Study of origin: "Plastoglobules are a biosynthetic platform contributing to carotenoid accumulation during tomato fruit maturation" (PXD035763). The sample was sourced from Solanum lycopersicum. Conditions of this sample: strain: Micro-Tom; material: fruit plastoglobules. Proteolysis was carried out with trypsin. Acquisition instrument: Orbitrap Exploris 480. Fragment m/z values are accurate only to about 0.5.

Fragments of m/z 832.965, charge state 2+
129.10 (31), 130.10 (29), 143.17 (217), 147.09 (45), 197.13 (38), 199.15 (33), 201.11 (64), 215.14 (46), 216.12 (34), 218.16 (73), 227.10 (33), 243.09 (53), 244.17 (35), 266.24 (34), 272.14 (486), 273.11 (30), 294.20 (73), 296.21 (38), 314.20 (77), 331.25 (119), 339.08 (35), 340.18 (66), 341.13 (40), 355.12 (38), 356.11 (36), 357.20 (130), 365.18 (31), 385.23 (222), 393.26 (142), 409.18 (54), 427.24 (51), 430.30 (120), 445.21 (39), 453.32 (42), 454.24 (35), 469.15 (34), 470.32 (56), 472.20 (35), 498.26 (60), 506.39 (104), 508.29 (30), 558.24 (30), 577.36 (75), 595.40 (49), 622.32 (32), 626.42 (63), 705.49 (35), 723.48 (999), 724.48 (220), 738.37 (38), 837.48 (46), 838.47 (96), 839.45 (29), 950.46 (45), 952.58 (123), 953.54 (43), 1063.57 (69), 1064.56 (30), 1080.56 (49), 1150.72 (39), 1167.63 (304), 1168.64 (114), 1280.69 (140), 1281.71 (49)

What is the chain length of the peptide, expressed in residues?
16 residues in total.

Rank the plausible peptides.
1. AAEILSQNDPPVVLAK | confident

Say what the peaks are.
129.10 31 y1-18
130.10 29 n/a
143.17 217 b2
147.09 45 y1
197.13 38 n/a
199.15 33 n/a
201.11 64 y2-17
215.14 46 n/a
216.12 34 n/a
218.16 73 y2
227.10 33 n/a
243.09 53 n/a
244.17 35 n/a
266.24 34 n/a
272.14 486 b3
273.11 30 n/a
294.20 73 n/a
296.21 38 n/a
314.20 77 y3-17
331.25 119 y3
339.08 35 n/a
340.18 66 n/a
341.13 40 n/a
355.12 38 n/a
356.11 36 n/a
357.20 130 a4
365.18 31 n/a
385.23 222 b4
393.26 142 n/a
409.18 54 n/a
427.24 51 n/a
430.30 120 y4
445.21 39 n/a
453.32 42 n/a
454.24 35 n/a
469.15 34 n/a
470.32 56 a5
472.20 35 n/a
498.26 60 b5
506.39 104 n/a
508.29 30 n/a
558.24 30 n/a
577.36 75 n/a
595.40 49 n/a
622.32 32 n/a
626.42 63 y6
705.49 35 y7-18
723.48 999 y7
724.48 220 y7+i
738.37 38 n/a
837.48 46 n/a
838.47 96 y8
839.45 29 y8+i
950.46 45 n/a
952.58 123 y9
953.54 43 y9+i
1063.57 69 y10-17
1064.56 30 y10-17+i
1080.56 49 y10
1150.72 39 n/a
1167.63 304 y11
1168.64 114 y11+i
1280.69 140 y12
1281.71 49 y12+i

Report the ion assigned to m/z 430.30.
m/z 430.30 is due to y4, that is, the last 4 residues (VLAK), charge 1+.

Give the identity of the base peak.
The peak at m/z 723.48 is assigned to y7, which represents the last 7 residues (PPVVLAK), charge 1+.

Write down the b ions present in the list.
b2, b3, b4 and b5.